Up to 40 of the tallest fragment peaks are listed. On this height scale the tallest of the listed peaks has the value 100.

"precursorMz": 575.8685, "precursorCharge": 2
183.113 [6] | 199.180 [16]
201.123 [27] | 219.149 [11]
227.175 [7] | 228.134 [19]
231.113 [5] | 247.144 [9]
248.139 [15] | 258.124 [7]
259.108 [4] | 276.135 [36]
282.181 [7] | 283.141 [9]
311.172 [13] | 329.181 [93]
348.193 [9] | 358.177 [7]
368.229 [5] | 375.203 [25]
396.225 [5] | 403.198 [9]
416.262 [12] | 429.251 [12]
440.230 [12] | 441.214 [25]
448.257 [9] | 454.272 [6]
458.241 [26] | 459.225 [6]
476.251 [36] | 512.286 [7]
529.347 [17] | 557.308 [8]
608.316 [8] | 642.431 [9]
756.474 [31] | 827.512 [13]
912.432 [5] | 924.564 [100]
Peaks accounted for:
416.262	y4
529.347	y5 +L
642.431	y6 +L
756.474	y7 +N
827.512	y8 +A
924.564	y9 +P
227.175	b2 +LL
454.272	y9-NH3^2+
199.180	a2
282.181	int. LPA
283.141	int. PAN
396.225	int. LPAN
Rank 1: LLPANLLALGR (prob. 99%)
PTMs: none | Molecular formula: C53H95N15O13 | Precursor error: -0.8 ppm | Bonds covered: 6 of 10 | Protein match: Putative ATP-dependent RNA helicase ECM32 (ECM32, P32644) | Protein's organism: Saccharomyces cerevisiae | Order taken from the database: A8-R11

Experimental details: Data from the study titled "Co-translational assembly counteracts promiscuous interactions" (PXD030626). The sample comes from Saccharomyces cerevisiae. Recorded for this sample: material: affinity pull-down eluate. Protease: trypsin. The instrument was Orbitrap Fusion Lumos. Processing: isotope clusters collapsed and converted to charge 1; other peaks left as measured.